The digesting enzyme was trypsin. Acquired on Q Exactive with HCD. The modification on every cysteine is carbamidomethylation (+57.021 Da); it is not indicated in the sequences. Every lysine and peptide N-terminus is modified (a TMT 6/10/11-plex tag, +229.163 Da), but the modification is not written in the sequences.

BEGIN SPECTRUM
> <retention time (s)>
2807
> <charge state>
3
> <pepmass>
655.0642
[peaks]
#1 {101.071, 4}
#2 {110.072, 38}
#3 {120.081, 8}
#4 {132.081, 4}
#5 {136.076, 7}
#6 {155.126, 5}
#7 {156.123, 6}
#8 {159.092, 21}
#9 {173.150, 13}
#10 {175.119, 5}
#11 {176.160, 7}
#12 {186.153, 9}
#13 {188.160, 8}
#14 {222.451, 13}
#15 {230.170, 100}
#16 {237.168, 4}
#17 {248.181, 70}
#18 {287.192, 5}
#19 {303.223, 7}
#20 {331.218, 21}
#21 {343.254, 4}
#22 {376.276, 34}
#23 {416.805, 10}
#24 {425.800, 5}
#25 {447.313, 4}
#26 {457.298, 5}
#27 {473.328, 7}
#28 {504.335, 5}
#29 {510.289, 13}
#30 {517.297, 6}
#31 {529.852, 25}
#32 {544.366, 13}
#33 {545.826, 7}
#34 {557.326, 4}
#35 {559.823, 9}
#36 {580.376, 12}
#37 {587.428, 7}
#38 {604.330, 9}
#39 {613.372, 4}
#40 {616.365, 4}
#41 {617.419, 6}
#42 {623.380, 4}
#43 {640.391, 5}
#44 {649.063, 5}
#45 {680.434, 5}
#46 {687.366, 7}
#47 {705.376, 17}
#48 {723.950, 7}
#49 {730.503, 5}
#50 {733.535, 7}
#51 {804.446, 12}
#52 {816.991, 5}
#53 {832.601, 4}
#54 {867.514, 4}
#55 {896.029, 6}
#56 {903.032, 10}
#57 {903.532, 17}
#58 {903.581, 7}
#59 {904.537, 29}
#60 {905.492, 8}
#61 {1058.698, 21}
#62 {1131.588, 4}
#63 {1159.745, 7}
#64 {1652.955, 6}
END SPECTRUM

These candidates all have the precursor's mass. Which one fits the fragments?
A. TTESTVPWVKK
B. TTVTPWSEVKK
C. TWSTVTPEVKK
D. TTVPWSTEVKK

C fits best. Matched fragment ions of the b and y series: 7 for A, 7 for B, 18 for C and 7 for D.

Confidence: 99%
What each peak is: whole tag = 230.170, y1 = 376.276, y5^2 = 529.852, imm. W = 159.092, b1 = 331.218, y5 = 1058.698, b4 = 705.376, y6^2 = 580.376, b5 = 804.446, y3^2 = 416.805, b3 = 604.330, b6 = 905.492, b4-18 = 687.366, y2 = 733.535, a1 = 303.223, y9^2 = 723.950, y6 = 1159.745, b2 = 517.297, y8^2 = 680.434, precursor-18^3 = 649.063, y10^2 = 816.991, y3 = 832.601, b8 = 1131.588